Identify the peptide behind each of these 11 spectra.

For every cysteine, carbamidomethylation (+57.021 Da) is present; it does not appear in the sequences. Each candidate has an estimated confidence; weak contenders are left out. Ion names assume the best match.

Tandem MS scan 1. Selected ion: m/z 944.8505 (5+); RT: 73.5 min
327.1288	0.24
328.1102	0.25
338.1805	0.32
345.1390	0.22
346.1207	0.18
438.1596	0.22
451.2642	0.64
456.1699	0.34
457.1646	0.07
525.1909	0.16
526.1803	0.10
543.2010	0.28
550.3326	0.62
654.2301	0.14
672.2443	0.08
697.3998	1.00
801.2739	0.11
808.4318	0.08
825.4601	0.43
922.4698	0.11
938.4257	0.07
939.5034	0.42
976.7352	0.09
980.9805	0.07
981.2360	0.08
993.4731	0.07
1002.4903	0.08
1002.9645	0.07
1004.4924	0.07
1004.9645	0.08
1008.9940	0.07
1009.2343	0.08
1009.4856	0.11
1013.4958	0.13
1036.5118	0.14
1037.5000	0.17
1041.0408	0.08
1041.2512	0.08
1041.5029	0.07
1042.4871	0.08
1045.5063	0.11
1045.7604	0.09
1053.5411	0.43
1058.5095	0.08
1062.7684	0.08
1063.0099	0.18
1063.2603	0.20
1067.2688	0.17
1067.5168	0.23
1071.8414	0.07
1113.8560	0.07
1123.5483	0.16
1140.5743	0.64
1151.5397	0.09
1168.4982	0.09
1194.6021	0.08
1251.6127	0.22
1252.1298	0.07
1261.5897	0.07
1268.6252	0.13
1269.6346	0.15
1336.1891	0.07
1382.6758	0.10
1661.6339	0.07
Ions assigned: ESQ-H2O internal (327.13), b3 (328.11), y2 (338.18), ESQ internal (345.14), SEE internal (346.12), b4-H2O (438.16), y3 (451.26), b4 (456.17), b5-H2O (525.19), b5-NH3 (526.18), b5 (543.20), y4 (550.33), b6-H2O (654.23), b6 (672.24), y5 (697.40), y6-NH3 (808.43), y6 (825.46), y7-NH3 (922.47), y7 (939.50), y16-NH3²⁺ (993.47), y8-NH3 (1036.51), y8 (1053.54), y9-NH3 (1123.55), y9 (1140.57), b30³⁺ (1151.54), y10-NH3 (1251.61), y10 (1268.63), y10 isotope (1269.63), y23²⁺ (1336.19), y11 (1382.68), b14 (1661.63)
Top candidate: [Gln->pyro-Glu]-QESQSEEIDCNDKDLFKAVDAALKKYNSQNQSNNQFVLYR
Confidence: probable
Modified residues: cyclisation to pyroglutamate on the N-terminus

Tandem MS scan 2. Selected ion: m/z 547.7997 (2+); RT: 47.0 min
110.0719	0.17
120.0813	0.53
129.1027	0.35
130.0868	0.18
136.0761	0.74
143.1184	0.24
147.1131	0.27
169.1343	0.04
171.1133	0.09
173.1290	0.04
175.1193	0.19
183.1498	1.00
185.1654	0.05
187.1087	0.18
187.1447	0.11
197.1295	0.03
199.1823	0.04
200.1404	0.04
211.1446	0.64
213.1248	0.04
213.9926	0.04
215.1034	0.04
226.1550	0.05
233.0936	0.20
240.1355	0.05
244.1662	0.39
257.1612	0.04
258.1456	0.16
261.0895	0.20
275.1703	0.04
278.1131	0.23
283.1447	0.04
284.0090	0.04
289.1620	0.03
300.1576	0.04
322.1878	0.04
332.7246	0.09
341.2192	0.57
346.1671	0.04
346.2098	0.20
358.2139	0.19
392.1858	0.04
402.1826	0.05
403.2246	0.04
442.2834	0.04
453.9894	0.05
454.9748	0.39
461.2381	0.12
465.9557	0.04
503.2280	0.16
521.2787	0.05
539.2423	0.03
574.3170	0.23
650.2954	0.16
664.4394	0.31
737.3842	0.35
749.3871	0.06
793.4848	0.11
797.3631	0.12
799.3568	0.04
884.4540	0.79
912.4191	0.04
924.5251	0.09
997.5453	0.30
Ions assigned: imm(F) (120.08), y1-H2O (129.10), y1-NH3 (130.09), imm(Y) (136.08), y1 (147.11), a2 (183.15), b2 (211.14), y2-H2O (257.16), y2-NH3 (258.15), y2 (275.17), LDA internal (300.16), y3 (346.21), b3 (358.21), YLD internal (392.19), y4 (461.24), b4 (521.28), y5 (574.32), y6 (737.38), b6 (749.39), y7 (884.45), y8 (997.55)
Top candidate: PLFYLDAQK
Confidence: secure
Modified residues: none

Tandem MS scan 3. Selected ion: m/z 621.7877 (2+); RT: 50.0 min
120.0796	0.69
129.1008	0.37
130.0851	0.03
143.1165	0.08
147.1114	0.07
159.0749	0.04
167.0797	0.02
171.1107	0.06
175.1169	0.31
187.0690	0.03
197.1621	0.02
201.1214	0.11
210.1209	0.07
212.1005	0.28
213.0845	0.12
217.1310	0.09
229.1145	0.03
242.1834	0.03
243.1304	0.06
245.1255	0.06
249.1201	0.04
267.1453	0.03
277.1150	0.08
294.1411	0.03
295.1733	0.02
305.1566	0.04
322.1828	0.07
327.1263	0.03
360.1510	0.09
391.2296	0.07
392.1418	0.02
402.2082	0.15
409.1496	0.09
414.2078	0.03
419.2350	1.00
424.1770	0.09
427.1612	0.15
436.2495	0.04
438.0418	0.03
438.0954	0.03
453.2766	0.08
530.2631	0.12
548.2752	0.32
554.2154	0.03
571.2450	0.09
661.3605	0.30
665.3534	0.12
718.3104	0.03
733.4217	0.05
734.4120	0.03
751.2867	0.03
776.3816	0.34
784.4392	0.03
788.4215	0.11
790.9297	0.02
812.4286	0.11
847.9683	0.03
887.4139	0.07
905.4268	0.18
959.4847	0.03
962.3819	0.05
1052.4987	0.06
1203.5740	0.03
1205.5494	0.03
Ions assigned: imm(F) (120.08), y1 (175.12), DL-CO internal (201.12), PF-CO internal (217.13), DL internal (229.11), LE internal (243.13), PF internal (245.13), FE-CO internal (249.12), FE internal (277.12), y2-NH3 (305.16), y2 (322.18), FED internal (392.14), y3-NH3 (402.21), y3 (419.24), y4-H2O (530.26), y4 (548.28), y5 (661.36), y6 (776.38), y7-H2O (887.41), y7 (905.43), y8 (1052.50)
Top candidate: [Carbamyl]-FFEDLEPFR
Confidence: secure
Modified residues: carbamylation on the N-terminus

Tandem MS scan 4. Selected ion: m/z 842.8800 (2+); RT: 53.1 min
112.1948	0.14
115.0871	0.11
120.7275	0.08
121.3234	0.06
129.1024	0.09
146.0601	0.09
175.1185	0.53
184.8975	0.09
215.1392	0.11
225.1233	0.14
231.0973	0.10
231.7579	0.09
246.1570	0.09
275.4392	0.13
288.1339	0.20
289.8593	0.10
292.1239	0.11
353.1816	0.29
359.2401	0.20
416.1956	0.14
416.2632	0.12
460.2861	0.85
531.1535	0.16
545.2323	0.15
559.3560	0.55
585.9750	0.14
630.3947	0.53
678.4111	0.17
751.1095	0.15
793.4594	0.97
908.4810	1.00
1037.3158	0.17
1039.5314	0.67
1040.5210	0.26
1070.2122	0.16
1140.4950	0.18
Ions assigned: y1 (175.12), TL internal (215.14), y2 (246.16), y3 (359.24), y4 (460.29), y5 (559.36), y6 (630.39), y7 (793.46), y8 (908.48), y9 (1039.53)
Top candidate: [Acetyl]-WQECMDYAVTLAR
Confidence: secure
Modified residues: acetylation on the N-terminus

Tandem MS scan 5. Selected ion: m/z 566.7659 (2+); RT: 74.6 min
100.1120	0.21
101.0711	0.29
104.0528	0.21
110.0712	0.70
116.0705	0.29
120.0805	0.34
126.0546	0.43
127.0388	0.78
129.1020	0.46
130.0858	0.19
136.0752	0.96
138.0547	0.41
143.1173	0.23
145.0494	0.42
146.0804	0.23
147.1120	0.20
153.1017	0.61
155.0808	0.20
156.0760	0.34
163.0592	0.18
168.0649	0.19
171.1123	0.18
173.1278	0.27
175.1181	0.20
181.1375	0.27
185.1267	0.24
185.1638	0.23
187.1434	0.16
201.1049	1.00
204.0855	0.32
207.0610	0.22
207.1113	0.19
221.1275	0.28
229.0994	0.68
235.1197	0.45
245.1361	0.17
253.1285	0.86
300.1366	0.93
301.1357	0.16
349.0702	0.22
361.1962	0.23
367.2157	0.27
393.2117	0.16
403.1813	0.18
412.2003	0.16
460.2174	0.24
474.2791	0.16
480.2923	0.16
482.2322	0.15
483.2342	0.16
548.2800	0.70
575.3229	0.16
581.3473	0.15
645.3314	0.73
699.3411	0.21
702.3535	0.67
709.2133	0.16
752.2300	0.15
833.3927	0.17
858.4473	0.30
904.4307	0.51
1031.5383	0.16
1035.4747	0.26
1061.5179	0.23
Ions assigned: imm(M) (104.05), imm(H) (110.07), y1 (156.08), a2 (201.10), b2 (229.10), y2-H2O (235.12), y2 (253.13), b3 (300.14), PPPT internal (393.21), y5 (548.28), y6 (645.33), y7 (702.35), y8 (833.39), y9 (904.43), y10 (1035.47)
Top candidate: PMAMGPPPTPH
Confidence: secure
Modified residues: none

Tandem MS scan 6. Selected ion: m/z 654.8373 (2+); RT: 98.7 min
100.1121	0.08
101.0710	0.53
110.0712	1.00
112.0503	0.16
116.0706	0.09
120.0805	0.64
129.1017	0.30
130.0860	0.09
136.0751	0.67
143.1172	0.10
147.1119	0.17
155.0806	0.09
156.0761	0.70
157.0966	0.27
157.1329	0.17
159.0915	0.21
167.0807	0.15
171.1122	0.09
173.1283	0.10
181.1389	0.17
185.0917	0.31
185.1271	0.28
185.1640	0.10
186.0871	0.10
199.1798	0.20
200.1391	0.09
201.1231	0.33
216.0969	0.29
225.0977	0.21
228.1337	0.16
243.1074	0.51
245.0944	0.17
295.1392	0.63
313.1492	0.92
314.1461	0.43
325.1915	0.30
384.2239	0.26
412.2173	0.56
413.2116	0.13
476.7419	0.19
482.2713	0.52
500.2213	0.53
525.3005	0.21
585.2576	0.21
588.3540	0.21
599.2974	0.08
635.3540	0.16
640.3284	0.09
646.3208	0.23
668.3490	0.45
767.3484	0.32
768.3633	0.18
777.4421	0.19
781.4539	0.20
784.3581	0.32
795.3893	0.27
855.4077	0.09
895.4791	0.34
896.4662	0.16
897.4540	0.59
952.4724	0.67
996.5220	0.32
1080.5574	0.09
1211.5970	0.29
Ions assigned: imm(Q) (101.07), imm(H) (110.07), y1 (156.08), a2 (157.10), imm(W) (159.09), b2-H2O (167.08), b2 (185.09), QG internal (186.09), QV-CO internal (200.14), SQ internal (216.10), y2-H2O (225.10), QV internal (228.13), y2 (243.11), b3-H2O (295.14), b3 (313.15), y3 (314.15), a4 (384.22), b4 (412.22), y4 (500.22), b5 (525.30), b6-H2O (635.35), parent-NH3²⁺ (646.32), y7-NH3 (767.35), y8 (897.45), y9 (996.52)
Top candidate: PSQVLQGVWASH
Confidence: secure
Modified residues: none

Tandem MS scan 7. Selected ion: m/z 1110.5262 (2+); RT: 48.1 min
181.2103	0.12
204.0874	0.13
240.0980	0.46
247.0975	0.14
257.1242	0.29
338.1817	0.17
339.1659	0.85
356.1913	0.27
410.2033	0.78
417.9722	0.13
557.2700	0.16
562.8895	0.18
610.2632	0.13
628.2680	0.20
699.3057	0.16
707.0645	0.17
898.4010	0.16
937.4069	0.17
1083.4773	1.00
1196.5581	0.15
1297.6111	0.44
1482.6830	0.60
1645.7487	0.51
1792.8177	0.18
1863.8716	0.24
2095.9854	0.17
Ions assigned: b2-NH3 (240.10), b2 (257.12), b3-H2O (338.18), b3-NH3 (339.17), b3 (356.19), b4-NH3 (410.20), b5-NH3 (557.27), y5-H2O (610.26), y5 (628.27), y6 (699.31), y8 (898.40), y10 (1083.48), y11 (1196.56), y12 (1297.61), y14 (1482.68), y15 (1645.75), y16 (1792.82), y17 (1863.87)
Top candidate: QQVAFYGQTLGQAQAHSQEQ via the M+1 peak
Confidence: probable
Modified residues: none

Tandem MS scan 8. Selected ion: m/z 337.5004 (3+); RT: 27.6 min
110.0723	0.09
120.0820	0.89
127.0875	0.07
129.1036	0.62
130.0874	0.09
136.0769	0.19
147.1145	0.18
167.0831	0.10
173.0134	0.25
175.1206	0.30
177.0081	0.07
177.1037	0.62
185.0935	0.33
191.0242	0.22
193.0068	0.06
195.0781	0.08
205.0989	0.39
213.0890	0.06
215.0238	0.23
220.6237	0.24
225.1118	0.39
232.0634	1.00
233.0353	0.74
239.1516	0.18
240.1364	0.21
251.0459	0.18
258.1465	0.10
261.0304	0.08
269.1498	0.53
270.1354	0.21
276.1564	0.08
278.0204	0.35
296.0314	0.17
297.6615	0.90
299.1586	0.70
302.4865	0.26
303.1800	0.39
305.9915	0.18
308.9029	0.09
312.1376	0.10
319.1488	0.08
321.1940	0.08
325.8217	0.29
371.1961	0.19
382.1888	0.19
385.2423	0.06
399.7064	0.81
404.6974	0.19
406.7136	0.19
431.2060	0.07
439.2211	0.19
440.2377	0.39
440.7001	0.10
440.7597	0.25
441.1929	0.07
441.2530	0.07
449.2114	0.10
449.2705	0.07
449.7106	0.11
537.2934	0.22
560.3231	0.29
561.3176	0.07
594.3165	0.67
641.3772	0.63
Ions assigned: imm(H) (110.07), imm(F) (120.08), y1 (175.12), a2 (185.09), b2-H2O (195.08), b2 (213.09), y3²⁺ (220.62), y4²⁺ (269.15), y5²⁺ (297.66), y8³⁺ (299.16), y2 (303.18), y6²⁺ (371.20), y7²⁺ (399.71), y3 (440.24), y4 (537.29), y5 (594.32)
Top candidate: DPGFGPHQR
Confidence: secure
Modified residues: none

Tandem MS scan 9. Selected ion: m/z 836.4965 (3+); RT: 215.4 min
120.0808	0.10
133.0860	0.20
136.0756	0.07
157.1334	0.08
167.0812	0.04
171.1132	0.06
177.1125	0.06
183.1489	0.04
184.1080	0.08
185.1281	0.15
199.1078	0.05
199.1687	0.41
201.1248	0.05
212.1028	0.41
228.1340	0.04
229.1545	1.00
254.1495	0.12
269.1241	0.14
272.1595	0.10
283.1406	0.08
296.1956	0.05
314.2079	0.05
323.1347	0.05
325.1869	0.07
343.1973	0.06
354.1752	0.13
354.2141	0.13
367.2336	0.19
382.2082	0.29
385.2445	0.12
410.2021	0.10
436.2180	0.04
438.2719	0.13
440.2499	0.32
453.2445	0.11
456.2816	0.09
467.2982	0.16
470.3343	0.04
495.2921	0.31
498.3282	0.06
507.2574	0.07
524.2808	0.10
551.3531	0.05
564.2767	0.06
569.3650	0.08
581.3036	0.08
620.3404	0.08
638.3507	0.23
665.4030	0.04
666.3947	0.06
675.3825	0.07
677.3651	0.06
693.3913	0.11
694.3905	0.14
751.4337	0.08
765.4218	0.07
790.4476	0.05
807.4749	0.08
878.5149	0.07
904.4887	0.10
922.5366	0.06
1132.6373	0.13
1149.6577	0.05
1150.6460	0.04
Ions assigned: a2 (157.13), b2 (185.13), PGG internal (212.10), VAG internal (228.13), y2 (229.15), b3-H2O (254.15), PGGG internal (269.12), b3 (272.16), PAN internal (283.14), LSL-H2O internal (296.20), LSL internal (314.21), y3-H2O (325.19), y3 (343.20), APAN internal (354.18), b4-H2O (367.23), PGGGL internal (382.21), b4 (385.24), PTPN internal (410.20), y4 (440.25), PANAV internal (453.24), a5 (470.33), PGGGLL internal (495.29), b5 (498.33), PTPNP internal (507.26), PANAVA internal (524.28), b6-H2O (551.35), b6 (569.37), y6-H2O (620.34), y6 (638.35), y7 (751.43), b10 (922.54), y12 (1132.64), b13 (1149.66)
Top candidate: ALSLLAPANAVAGLLPGGGLLPTPNPL
Confidence: secure
Modified residues: none

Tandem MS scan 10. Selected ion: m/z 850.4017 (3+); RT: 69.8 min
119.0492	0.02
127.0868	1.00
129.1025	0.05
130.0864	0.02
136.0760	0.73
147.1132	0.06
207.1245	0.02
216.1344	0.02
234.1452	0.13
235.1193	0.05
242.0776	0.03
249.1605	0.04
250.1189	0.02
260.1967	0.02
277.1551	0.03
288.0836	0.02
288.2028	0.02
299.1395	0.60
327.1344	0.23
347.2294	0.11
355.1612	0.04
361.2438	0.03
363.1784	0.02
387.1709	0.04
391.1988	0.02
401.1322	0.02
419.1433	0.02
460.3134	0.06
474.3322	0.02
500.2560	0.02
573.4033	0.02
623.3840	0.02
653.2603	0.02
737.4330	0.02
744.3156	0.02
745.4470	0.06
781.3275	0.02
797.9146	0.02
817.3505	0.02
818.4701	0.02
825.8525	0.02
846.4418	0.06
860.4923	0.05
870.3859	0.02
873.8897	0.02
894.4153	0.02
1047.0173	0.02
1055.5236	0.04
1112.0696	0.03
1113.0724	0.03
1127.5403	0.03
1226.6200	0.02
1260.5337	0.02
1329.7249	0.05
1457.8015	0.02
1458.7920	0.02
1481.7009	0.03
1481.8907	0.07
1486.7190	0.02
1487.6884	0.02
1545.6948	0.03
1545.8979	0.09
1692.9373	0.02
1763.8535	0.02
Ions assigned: y1-H2O (129.10), y1-NH3 (130.09), imm(Y) (136.08), y1 (147.11), PH-CO internal (207.12), y2-H2O (216.13), y2 (234.15), PH internal (235.12), YI-CO internal (249.16), YI internal (277.16), a2 (299.14), b2 (327.13), y3 (347.23), PHQ internal (363.18), LNY internal (391.20), SDDT internal (419.14), y4 (460.31)
Top candidate: YYISDDTPHQSYDNLNYILSK
Confidence: probable
Modified residues: none

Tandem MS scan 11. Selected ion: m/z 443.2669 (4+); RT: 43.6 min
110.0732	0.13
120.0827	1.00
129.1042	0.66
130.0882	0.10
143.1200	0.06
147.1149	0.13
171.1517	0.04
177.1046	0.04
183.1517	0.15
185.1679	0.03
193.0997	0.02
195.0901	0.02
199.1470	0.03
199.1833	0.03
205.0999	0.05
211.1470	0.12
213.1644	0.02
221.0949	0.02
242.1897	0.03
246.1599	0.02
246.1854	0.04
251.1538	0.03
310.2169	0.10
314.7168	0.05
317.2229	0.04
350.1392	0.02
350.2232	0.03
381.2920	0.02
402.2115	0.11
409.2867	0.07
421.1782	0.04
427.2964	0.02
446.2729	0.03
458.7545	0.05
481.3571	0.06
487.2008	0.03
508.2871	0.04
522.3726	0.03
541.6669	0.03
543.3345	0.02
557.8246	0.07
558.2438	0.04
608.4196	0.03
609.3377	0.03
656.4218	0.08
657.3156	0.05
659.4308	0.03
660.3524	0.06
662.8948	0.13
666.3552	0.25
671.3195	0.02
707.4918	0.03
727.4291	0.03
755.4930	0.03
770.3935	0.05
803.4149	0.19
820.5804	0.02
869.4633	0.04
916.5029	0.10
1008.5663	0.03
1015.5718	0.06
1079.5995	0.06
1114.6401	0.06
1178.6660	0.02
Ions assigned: imm(H) (110.07), imm(F) (120.08), y1-H2O (129.10), y1-NH3 (130.09), y1 (147.11), VV-CO internal (171.15), a2 (177.10), PI-CO internal (183.15), IV-CO internal (185.17), GY-CO internal (193.10), HG internal (195.09), VV internal (199.15), b2 (205.10), PI internal (211.15), IV internal (213.16), GY internal (221.09), LK internal (242.19), y2 (246.19), LH internal (251.15), PIV internal (310.22), y3 (317.22), GYE internal (350.14), VLH internal (350.22), y7²⁺ (402.21), PIVV internal (409.29), GYEA internal (421.18), y8²⁺ (458.75), HGYE internal (487.20), y9²⁺ (508.29), PIVVL internal (522.37), y15³⁺ (541.67), b5 (543.33), y10²⁺ (557.82), y5 (609.34), b6 (656.42), PIVVLH internal (659.43), y6 (666.36), b13²⁺ (727.43), b7 (755.49), y7 (803.41), y8 (916.50), y9 (1015.57), y10 (1114.64)
Top candidate: FGLKPIVVLHGYEAVK
Confidence: secure
Modified residues: none

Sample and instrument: The sample is from Homo sapiens. Ion dissociation was performed by HCD.